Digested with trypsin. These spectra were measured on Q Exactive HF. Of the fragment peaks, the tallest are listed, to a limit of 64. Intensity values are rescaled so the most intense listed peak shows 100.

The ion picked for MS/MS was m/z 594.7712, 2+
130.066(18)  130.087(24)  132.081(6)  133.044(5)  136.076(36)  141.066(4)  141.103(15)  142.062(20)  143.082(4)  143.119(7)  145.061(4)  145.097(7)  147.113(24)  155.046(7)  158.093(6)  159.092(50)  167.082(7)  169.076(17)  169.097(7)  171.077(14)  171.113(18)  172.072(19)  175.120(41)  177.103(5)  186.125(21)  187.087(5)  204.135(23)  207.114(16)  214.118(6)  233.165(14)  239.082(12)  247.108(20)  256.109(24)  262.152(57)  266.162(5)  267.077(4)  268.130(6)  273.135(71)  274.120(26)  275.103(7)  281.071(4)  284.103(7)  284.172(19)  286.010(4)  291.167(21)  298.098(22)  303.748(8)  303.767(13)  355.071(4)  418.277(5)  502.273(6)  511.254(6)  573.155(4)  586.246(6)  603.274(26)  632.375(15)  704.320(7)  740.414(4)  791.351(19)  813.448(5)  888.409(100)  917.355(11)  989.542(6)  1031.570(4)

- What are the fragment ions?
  {"175.120": "y1 +R", "262.152": "y2 +S", "603.274": "y5 +PED", "704.320": "y6 +T", "791.351": "y7 +S", "888.409": "y8 +P", "158.093": "y1-NH3", "284.103": "b2-NH3", "273.135": "a2", "159.092": "imm W"}

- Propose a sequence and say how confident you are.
  NWPSTPEDSR, 99%

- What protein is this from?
  PDZ and LIM domain 4 (PDLIM4, A0A3Q2H7C0), residues 87 to 96.

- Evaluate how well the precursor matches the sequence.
  The calculated m/z comes out at 594.7676, for an error of +6.0 ppm.

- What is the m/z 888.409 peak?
  For m/z 888.409, the assignment is y8: the last 8 residues (PSTPEDSR), charge 1+.